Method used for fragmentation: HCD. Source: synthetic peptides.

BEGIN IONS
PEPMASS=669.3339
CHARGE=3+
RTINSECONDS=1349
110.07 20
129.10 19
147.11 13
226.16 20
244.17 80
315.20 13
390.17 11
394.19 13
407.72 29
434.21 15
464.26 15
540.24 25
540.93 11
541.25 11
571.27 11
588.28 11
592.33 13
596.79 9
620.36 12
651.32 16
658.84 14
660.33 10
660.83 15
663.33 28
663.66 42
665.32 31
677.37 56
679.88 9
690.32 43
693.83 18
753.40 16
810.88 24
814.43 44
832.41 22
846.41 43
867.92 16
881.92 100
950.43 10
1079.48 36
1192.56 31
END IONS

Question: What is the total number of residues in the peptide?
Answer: Residues: 18.

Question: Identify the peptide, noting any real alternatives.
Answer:
* PRDSYAPYELHGPHAAPK (0.99)

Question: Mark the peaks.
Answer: {"b16^2": 881.92, "y2": 244.17, "y7": 677.37, "y8": 814.43, "b6": 690.32, "parent-17^3": 663.66, "b9": 1079.48, "b10": 1192.56, "b11^2": 665.32, "y8^2": 407.72, "parent-18^3": 663.33, "b9^2": 540.24, "b14^2": 810.88, "y2-18": 226.16, "H immonium": 110.07, "y1-18": 129.10, "b12^2": 693.83, "y16-18^2": 867.92, "y9^2": 464.26, "y12^2": 658.84, "y3": 315.20, "b7^2": 394.19, "y1": 147.11, "y6": 620.36, "internal PYE": 390.17, "b8": 950.43, "b10^2": 596.79}

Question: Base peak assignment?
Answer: Peak at m/z 881.92, assigned b16^2: the first 16 residues (PRDSYAPYELHGPHAA), charge 2+.

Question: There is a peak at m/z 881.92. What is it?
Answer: The signal at m/z 881.92 is annotated b16^2: the first 16 residues (PRDSYAPYELHGPHAA), charge 2+.